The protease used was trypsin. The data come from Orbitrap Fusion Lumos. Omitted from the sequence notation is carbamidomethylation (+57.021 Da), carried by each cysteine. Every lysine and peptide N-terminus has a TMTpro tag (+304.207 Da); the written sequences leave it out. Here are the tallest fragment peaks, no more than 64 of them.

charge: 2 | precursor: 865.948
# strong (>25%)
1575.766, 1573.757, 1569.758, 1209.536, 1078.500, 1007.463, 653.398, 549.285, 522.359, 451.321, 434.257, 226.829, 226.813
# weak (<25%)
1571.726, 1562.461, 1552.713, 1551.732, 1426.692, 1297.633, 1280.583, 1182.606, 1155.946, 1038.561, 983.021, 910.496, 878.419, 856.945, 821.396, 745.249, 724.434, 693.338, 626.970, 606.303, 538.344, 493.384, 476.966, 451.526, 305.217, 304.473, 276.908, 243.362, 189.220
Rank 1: EDGSQGEAMAK
Probability: 99%
Elemental formula: C59[13C]14H121N15[15N]4O26S | Calculated monoisotopic mass: 1729.8802 Da | Matched intensity: 53% | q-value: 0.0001 | Measured neutral mass: 1729.881 Da
Peak labels: 305.217 -> intact tag | 434.257 -> b1 | 451.321 -> y1 | 522.359 -> y2 | 549.285 -> b2 | 606.303 -> b3 | 653.398 -> y3 | 693.338 -> b4 | 724.434 -> y4 | 821.396 -> b5 | 856.945 -> parent-H2O++ | 878.419 -> b6 | 910.496 -> y6 | 1007.463 -> b7 | 1038.561 -> y7 | 1078.500 -> b8 | 1182.606 -> y9 | 1209.536 -> b9 | 1280.583 -> b10 | 1297.633 -> y10